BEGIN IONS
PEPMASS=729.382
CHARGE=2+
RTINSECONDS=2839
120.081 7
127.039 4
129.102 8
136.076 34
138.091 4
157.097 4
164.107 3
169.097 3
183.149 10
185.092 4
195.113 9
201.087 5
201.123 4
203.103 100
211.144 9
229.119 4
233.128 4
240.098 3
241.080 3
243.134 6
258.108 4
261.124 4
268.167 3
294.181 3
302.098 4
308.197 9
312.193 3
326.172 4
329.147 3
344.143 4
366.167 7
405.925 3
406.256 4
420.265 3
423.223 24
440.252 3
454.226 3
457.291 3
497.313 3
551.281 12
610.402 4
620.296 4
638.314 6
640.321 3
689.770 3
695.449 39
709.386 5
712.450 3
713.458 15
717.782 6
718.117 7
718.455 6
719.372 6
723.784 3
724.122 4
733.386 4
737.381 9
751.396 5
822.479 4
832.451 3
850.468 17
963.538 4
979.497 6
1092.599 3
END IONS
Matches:
  LPPLDQSVIEYPS - 99%
Mods: none | Share of listed intensity explained: 56% | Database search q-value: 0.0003 | Precursor neutral mass: 1456.749 Da | Order not shown by the fragments: L1-P2, L4-S7, I9-E10, P12-S13
Fragment annotation:
203.103 y2
366.167 y3
211.144 b2
308.197 b3
751.396 b7
850.468 b8
1092.599 b10
185.092 y2-18
733.386 b7-18
832.451 b8-18
183.149 a2
195.113 int. PP
201.123 int. LD-28
229.119 int. LD
233.128 int. YP-28
243.134 int. IE
261.124 int. YP
326.172 int. PLD
423.223 int. PPLD
551.281 int. PPLDQ
638.314 int. PPLDQS
136.076 immonium Y

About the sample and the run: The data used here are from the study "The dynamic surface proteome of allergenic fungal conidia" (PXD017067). Sample details: organism: Alternaria alternata; material: resting conidia. The protease used was trypsin. Data acquired on Q Exactive.